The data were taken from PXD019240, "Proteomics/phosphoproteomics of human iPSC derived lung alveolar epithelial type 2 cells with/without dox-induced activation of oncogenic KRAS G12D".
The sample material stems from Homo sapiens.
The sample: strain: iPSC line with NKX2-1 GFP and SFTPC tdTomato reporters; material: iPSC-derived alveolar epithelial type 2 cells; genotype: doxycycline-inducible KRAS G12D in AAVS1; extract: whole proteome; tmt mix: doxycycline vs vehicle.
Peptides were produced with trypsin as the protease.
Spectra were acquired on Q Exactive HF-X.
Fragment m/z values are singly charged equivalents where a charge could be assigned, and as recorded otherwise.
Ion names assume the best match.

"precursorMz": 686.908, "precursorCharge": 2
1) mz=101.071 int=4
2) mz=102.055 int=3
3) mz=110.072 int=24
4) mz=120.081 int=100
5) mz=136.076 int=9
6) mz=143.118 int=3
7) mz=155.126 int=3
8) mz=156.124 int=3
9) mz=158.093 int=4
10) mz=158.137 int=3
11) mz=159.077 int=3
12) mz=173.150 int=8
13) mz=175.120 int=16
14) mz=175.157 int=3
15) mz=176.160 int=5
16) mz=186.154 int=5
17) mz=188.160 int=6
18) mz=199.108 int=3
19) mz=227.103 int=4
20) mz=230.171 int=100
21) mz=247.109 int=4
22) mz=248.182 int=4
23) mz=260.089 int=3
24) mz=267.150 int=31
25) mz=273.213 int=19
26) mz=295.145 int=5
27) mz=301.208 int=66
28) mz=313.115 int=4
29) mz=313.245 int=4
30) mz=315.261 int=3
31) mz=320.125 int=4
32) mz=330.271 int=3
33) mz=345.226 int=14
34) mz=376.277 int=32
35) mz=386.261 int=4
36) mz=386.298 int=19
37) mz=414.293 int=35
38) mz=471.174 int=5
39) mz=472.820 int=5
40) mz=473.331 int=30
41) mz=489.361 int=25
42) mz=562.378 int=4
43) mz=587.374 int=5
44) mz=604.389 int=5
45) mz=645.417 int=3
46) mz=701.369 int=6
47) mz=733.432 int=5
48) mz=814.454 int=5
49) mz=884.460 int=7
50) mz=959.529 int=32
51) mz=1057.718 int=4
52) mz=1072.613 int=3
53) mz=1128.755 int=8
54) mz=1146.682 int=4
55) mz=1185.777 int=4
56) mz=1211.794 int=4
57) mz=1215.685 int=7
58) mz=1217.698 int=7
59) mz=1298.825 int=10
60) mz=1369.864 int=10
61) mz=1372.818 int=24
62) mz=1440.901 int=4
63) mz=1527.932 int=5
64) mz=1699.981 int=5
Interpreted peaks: y1 +K[TMT6plex] (376.277); y2 +L (489.361); y3 +D (604.389); y4 +E (733.432); y6 +PE (959.529); y7 +I (1072.613); b1 +[TMT6plex]-A (301.208); b2 +I (414.293); b6 (884.460); a1 (273.213); a2 (386.298); precursor (1372.818); internal PEED (471.174); Imm-E (102.055); whole tag (230.171)
Peptide call: [TMT6plex]-AIPEEDLK[TMT6plex] - 99%
Mods: a TMT 6/10/11-plex tag on the N-terminus and a TMT 6/10/11-plex tag on K8
Elemental formula: C56[13C]8H107N11[15N]2O19
Intensity explained: 48%
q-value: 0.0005
Protein's organism: Homo sapiens
Neutral mass: 1371.801 Da
Stretches of unproven order: P3-E4